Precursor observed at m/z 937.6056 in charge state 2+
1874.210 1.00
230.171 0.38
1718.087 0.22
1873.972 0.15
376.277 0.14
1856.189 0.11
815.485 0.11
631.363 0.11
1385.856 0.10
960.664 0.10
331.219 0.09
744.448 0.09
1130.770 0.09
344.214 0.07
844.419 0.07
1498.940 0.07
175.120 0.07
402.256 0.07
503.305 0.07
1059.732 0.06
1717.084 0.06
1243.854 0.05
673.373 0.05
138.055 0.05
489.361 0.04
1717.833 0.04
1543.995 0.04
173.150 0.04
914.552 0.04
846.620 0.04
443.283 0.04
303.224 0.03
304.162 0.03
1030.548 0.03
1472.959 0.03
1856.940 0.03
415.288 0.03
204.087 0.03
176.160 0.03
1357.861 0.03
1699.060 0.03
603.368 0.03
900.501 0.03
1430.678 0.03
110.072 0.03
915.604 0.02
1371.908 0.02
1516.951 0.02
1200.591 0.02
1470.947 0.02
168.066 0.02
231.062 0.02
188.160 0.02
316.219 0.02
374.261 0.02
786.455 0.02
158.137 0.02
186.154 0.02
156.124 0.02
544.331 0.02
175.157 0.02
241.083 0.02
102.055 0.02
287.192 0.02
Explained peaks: 376.277 = y(1), 489.361 = y(2), 846.620 = y(3), 960.664 = y(4), 1059.732 = y(5), 1130.770 = y(6), 1243.854 = y(7), 1371.908 = y(8), 1472.959 = y(9), 1543.995 = y(10), 331.219 = b(1), 402.256 = b(2), 503.305 = b(3), 631.363 = b(4), 744.448 = b(5), 815.485 = b(6), 914.552 = b(7), 1385.856 = b(9), 1498.940 = b(10), 303.224 = a(1), 374.261 = a(2), 603.368 = a(4), 1357.861 = a(9), 1470.947 = a(10), 1874.210 = parent, 230.171 = intact tag
Proposed sequence: (tmt)-TATQLAVNK(tmt)IK(tmt)
Match confidence: confident
Modifications: a TMT 6/10/11-plex tag on the N-terminus, a TMT 6/10/11-plex tag on K9 and a TMT 6/10/11-plex tag on K11
Error: -0.1 ppm
Explained intensity: 65%
Bonds covered: 10 of 10
Protein: T-complex protein 1 subunit eta (CCT7, Q99832)
Protein positions: 127-137
Taxon: Homo sapiens

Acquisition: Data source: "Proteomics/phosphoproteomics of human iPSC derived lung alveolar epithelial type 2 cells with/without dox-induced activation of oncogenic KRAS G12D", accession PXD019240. Sample from Homo sapiens. Tryptic digestion, TMT 10-plex labelling of eight samples, pooling, basic reversed-phase HPLC into 12 fractions; each fraction analysed directly for proteome and after phosphopeptide enrichment; HCD on Q Exactive HF-X; MaxQuant/Andromeda peak lists. Cleaved with trypsin. Spectra from Q Exactive HF-X. Where isotope peaks gave a fragment's charge, it was converted to its singly charged m/z.